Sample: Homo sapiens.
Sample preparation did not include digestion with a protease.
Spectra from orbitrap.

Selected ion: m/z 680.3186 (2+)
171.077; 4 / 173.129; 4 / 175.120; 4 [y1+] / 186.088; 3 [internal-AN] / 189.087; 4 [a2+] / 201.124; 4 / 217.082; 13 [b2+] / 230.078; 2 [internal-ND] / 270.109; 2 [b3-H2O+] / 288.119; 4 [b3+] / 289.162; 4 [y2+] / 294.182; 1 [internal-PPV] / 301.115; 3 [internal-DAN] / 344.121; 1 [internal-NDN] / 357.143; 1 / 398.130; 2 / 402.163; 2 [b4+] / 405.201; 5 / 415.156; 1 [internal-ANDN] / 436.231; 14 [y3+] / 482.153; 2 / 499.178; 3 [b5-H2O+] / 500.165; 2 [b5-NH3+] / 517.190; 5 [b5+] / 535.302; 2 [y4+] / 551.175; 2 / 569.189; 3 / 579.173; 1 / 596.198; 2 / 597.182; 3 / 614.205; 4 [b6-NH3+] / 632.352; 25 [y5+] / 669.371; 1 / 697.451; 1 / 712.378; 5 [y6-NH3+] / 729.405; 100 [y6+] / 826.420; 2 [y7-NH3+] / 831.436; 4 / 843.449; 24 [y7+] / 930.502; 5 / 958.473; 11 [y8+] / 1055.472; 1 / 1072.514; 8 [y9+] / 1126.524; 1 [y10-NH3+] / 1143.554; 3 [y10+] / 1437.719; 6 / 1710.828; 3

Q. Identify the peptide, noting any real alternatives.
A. TDANDNPPVFNR
Assignment confidence: 99%

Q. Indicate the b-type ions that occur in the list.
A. b2, b3, b4 and b5.